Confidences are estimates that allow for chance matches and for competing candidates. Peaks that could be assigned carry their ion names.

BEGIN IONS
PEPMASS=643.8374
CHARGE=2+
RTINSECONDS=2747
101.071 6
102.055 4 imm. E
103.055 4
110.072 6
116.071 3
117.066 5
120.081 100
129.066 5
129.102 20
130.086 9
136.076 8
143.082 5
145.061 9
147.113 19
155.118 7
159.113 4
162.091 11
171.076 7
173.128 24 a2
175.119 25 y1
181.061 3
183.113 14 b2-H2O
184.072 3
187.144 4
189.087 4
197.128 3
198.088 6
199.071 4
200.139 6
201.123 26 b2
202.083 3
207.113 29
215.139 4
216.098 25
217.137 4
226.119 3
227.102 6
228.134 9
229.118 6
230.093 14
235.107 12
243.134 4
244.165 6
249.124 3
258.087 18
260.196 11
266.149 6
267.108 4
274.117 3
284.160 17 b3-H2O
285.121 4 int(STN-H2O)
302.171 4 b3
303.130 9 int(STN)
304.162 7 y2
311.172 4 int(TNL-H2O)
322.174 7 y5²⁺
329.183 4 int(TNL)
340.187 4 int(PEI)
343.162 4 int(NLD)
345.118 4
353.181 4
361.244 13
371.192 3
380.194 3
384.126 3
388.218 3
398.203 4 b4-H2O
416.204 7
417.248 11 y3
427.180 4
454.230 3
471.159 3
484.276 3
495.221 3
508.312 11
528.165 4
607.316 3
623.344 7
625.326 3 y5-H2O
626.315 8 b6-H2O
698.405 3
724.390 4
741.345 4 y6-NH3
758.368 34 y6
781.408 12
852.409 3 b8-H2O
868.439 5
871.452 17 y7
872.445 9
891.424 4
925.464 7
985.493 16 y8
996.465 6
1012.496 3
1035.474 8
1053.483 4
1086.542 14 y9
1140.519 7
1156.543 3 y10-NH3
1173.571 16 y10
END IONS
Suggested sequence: ISTNLDPEIER
Posterior probability: 90%
Other candidates: n/a
PTMs: none
Formula: C54H91N15O21
Calculated monoisotopic mass: 1285.6514 Da
Matched intensity: 33%
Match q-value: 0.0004
Residues whose order the peaks leave open: P7-E8

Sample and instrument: The sample derives from Drosophila melanogaster. Proteins were proteolysed with trypsin. Setup: Q Exactive, HCD.